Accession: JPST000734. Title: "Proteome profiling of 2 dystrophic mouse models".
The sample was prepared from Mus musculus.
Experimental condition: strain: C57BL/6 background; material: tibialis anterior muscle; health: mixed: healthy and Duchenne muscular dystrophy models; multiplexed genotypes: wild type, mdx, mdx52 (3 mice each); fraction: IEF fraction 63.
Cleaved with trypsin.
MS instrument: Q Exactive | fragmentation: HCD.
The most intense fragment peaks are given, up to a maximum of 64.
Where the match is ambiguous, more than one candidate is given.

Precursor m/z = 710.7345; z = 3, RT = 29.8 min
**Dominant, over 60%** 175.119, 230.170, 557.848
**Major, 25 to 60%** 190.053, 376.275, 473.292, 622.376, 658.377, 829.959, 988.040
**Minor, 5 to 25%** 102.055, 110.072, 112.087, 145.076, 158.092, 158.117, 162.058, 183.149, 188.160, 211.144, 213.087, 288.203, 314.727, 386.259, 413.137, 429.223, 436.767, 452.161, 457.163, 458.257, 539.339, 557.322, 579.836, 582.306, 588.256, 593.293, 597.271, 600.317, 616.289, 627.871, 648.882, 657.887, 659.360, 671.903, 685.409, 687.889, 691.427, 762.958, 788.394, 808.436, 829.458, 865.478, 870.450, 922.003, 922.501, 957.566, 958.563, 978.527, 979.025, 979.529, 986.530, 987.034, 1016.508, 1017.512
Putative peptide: K(+229.16)DGEEIDK(+229.16)NQINIR
Probability correct: 80%
Other contenders: anything else 20%
Measured neutral mass: 2129.182 Da
Fragment annotation:
- 102.055: imm. E
- 112.087: imm. R-NH3
- 158.092: y(1)-NH3
- 175.119: y(1)
- 230.170: cleaved tag
- 288.203: y(2)
- 473.292: b(2)
- 557.848: y(7)²⁺
- 659.360: b(4)
- 671.903: y(9)²⁺
- 788.394: b(5)
- 808.436: b(10)²⁺
- 829.458: y(12)²⁺
- 829.959: y(12)²⁺ M+1
- 922.003: b(12)²⁺
- 922.501: b(12)²⁺ M+1
- 1016.508: b(7)